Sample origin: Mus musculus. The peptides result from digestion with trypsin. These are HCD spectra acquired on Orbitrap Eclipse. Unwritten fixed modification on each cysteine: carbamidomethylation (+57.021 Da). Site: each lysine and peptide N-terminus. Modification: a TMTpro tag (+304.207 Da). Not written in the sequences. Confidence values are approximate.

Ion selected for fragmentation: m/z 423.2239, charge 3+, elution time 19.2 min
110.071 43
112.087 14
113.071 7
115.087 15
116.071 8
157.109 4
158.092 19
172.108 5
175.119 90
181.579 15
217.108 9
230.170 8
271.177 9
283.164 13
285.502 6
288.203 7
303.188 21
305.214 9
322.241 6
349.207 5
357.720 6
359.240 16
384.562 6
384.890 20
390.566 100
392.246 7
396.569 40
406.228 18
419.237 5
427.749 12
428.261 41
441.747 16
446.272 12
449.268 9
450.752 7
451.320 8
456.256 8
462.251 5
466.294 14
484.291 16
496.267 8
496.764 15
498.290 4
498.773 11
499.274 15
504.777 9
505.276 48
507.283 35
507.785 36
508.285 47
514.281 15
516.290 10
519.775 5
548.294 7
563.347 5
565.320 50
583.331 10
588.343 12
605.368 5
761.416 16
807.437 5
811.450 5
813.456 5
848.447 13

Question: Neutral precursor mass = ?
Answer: 1266.650 Da [(m/z − 1.00728) × 3].

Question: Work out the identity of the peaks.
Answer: 110.071 (immonium H), 112.087 (immonium R-17), 157.109 (y1-18), 158.092 (y1-17), 175.119 (y1), 271.177 (y2-17), 283.164 (y5-98^2), 288.203 (y2), 303.188 (b3^2), 305.214 (tag ion), 359.240 (y3), 390.566 (prec-98^3), 392.246 (b1), 406.228 (b5-98^2), 428.261 (y4-98), 441.747 (b6-98^2), 449.268 (b2), 498.290 (b7-98^2), 565.320 (y5-98), 588.343 (b3-17), 605.368 (b3), 811.450 (b5-98)

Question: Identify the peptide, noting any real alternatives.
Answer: SGRHS(+79.97)ALR (confident)

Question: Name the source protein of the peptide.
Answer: Formin-like protein 2 (Fmnl2, A2APV2), residues 192 to 199.

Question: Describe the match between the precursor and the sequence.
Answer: We calculate m/z 423.2246, so the error is -1.6 ppm.

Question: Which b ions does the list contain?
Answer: b1, b2 and b3.